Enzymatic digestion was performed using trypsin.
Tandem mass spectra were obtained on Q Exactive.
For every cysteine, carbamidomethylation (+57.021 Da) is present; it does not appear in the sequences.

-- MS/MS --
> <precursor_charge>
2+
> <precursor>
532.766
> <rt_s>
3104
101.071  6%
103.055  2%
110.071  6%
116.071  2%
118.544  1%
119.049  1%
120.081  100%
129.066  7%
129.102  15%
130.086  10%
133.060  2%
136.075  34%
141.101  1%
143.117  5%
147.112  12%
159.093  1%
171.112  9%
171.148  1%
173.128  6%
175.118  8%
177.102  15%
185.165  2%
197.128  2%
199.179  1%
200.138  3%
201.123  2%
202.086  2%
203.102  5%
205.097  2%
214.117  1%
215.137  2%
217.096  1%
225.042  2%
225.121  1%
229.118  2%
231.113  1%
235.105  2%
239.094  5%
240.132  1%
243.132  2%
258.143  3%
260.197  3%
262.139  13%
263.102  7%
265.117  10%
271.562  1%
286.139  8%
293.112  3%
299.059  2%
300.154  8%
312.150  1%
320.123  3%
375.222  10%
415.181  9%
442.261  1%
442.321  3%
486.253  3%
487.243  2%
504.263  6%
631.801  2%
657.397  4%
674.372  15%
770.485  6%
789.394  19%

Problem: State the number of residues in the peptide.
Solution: 10 residues in total.

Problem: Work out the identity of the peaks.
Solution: a2 101.071; Imm-F 120.081; b2 129.066; y1-H2O 129.102; y1-NH3 130.086; int GI-CO 143.117; y1 147.112; int GI 171.112; int GF-CO 177.102; int ID-CO 201.123; int GF 205.097; int IE-CO 215.137; int IE-H2O 225.121; int ID 229.118; int FD-CO 235.105; int IE 243.132; y2 262.139; int FD 263.102; int DGI 286.139; int GIE 300.154; int GFD 320.123; y3 375.222; int DGIE 415.181; y4-H2O 486.253; y4-NH3 487.243; y4 504.263; y6 674.372; y7 789.394

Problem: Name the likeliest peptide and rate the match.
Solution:
  AGFDGIEIDK, probability 99%

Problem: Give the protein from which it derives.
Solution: Selenocysteine-specific translation elongation factor (HMPREF9195_00080, A0AA87NSS5, Treponema medium), residues 493 to 502.

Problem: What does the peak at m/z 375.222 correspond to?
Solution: Peak m/z 375.222 -> y3: the last 3 residues (IDK), charge 1+.